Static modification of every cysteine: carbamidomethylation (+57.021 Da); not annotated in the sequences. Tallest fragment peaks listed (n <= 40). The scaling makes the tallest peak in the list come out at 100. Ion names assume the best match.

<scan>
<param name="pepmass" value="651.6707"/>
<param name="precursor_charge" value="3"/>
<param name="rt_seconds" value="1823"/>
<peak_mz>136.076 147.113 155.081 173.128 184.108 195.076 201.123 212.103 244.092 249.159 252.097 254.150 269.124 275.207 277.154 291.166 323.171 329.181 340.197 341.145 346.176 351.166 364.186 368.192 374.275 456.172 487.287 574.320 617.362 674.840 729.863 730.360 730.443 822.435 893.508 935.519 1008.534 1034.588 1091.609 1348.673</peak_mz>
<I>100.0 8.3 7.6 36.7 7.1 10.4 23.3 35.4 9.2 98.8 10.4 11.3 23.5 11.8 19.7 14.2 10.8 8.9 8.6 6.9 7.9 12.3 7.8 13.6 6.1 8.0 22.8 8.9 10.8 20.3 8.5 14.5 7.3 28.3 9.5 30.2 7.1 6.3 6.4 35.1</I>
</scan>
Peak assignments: y1 +K at 147.113 | y2 +K at 275.207 | y3 +V at 374.275 | y5 +NE at 617.362 | y6 +I at 730.443 | y7 +Y at 893.508 | y8 +D at 1008.534 | y11 +PNE at 1348.673 | y11²⁺ at 674.840 | b2 +YI at 277.154 | b3 +S at 364.186 | y12-H2O²⁺ at 729.863 | y12-NH3²⁺ at 730.360 | b3-H2O at 346.176 | a2 at 249.159 | IS-CO internal at 173.128 | PN-CO internal at 184.108 | IS internal at 201.123 | PN internal at 212.103 | NE internal at 244.092 | SLQ internal at 329.181 | PNE internal at 341.145 | PNED internal at 456.172 | imm(Y) at 136.076
Rank 1: YISLQPNEDYINEVKK
Conf.: 0.99
Modified residues: none
Molecular formula: C88H137N21O29
Calculated monoisotopic mass: 1951.9891 Da
Mass error: +0.6 ppm
Share of listed intensity explained: 69%
Bonds covered: 10 of 15
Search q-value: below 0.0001
Source protein: Exported protein, putative phage protein (VSAL_I1922, B6EGM7)
Location: 238-253
Species: Aliivibrio salmonicida
Order taken from the database: Y1-I2, L4-Q5, P6-E8, N12-E13

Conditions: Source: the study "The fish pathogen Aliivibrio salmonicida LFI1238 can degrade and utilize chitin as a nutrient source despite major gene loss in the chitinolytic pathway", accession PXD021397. In terms of species, the sample is from Aliivibrio salmonicida LFI1238. Conditions of this sample: strain: LFI1238; medium: minimal medium with 1% beta-chitin as sole carbon source; time: mid-exponential phase. Proteins were cut into peptides with trypsin. Which instrument and fragmentation? Q Exactive and HCD.